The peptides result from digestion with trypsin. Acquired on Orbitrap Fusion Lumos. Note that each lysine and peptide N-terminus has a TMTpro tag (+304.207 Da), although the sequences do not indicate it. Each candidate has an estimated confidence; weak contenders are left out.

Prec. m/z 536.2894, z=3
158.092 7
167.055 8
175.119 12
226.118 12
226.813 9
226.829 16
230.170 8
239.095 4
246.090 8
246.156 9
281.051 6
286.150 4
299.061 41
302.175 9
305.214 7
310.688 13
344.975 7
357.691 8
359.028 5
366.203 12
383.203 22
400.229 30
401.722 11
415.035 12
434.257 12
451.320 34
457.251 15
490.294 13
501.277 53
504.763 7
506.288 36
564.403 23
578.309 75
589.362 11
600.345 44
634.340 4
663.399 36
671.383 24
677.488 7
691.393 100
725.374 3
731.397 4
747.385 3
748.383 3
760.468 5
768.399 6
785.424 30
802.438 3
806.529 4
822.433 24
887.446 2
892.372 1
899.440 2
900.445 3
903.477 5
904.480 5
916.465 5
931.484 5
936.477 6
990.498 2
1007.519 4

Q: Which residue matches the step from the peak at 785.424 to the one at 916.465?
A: It works out to 131.041, which fits methionine (M) (residue mass 131.040).

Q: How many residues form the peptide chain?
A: The peptide has 12 residues.

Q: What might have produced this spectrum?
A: ESGLMNAVTPQR
Estimated probability: 99%

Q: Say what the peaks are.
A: y1-NH3 158.092 | y1 175.119 | internal PQ 226.118 | internal MN 246.090 | y2-NH3 286.150 | intact tag 305.214 | y3-NH3 383.203 | y3 400.229 | b1 434.257 | y4 501.277 | b3 578.309 | y5 600.345 | a4 663.399 | y6 671.383 | b4 691.393 | y7-NH3 768.399 | y7 785.424 | b5 822.433 | y8-NH3 899.440 | y8 916.465 | b6 936.477 | b7 1007.519

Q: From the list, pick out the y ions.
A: y1, y3, y4, y5, y6, y7 and y8.

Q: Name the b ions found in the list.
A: b1, b3, b4, b5, b6 and b7.

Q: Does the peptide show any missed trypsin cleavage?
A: Zero missed sites.

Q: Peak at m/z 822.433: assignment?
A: m/z 822.433: b5, the first 5 residues (ESGLM), charge 1+.